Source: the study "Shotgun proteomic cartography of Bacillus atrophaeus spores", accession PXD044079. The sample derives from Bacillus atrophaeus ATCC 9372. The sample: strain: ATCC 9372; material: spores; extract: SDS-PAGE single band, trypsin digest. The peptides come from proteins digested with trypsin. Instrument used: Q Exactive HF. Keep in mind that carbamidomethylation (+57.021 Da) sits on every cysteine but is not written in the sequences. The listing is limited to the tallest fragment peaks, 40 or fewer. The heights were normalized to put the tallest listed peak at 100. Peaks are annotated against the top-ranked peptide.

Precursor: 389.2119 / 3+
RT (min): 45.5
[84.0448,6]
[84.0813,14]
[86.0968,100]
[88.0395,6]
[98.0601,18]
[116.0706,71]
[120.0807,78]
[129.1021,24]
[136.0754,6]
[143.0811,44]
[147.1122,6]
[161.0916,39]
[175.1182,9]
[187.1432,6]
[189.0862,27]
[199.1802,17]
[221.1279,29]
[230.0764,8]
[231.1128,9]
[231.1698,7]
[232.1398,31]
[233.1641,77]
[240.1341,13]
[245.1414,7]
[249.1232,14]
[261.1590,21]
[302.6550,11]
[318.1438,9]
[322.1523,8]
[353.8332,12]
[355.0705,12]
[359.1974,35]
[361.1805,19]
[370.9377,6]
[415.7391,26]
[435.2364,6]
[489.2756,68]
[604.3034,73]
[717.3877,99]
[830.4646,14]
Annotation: {"84.0448": "imm. E-H2O", "84.0813": "imm. K-NH3", "86.0968": "imm. L/I", "88.0395": "imm. D", "120.0807": "imm. F", "161.0916": "a2", "175.1182": "y1", "189.0862": "b2", "221.1279": "int(TF-CO)", "231.1128": "int(TF-H2O)", "232.1398": "y2", "233.1641": "int(FI-CO)", "245.1414": "y4^2", "249.1232": "int(TF)", "261.1590": "int(FI)", "302.6550": "y5^2", "318.1438": "b3-H2O", "359.1974": "y6^2", "361.1805": "y3", "415.7391": "y7^2", "489.2756": "y4", "604.3034": "y5", "717.3877": "y6", "830.4646": "y7"}
Best candidate: STFIIDKEGR
Match probability: 99%
Theoretical neutral mass: 1164.6139 Da | Precursor error: -0.0 ppm | Bond coverage: 8 of 9 | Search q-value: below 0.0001 | Protein: thioredoxin-dependent peroxiredoxin (BATR1942_01935, A0ABM5LUJ2) | Position in protein: 121-130 | Taxon: Bacillus atrophaeus